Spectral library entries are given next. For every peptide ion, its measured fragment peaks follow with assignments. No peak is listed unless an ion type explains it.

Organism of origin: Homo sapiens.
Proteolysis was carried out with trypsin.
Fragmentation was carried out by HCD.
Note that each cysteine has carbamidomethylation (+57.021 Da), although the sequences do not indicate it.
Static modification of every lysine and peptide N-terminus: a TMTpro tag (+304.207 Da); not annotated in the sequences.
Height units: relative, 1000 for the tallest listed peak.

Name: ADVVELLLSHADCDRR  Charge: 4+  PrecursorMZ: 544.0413
110.071=333 "imm H"
112.087=53 "imm R-17"
166.113=44 "y2(2+)"
175.119=384 "y1"
199.180=114 "internal LL-28"
201.123=72 "internal LS"
215.139=100 "internal EL-28"
225.098=101 "internal SH"
227.175=80 "internal LL"
229.118=88 "internal VE"
243.134=117 "internal EL"
305.215=61 "tag ion"
313.209=48 "y2-18"
314.193=57 "y2-17"
324.130=44 "internal HAD"
331.220=263 "y2"
376.253=77 "b1"
456.690=46 "y7-17(2+)"
465.204=119 "y7(2+)"
491.279=982 "b2"
500.207=71 "y8-17(2+)"
508.720=315 "y8(2+)"
556.749=56 "y9-17(2+)"
562.354=80 "a3"
565.260=324 "y9(2+)"
588.266=55 "y4-18"
590.347=1000 "b3"
606.275=79 "y4"
612.799=60 "y10-18(2+)"
621.803=376 "y10(2+)"
661.424=47 "a4"
678.344=228 "y11(2+)"
689.415=343 "b4"
733.860=123 "y12-18(2+)"
742.865=247 "y12(2+)"
775.313=111 "y6-17"
792.398=44 "y13(2+)"
818.458=382 "b5"
912.377=66 "y7-17"
931.540=73 "b6"
999.408=51 "y8-17"
How sure: almost certain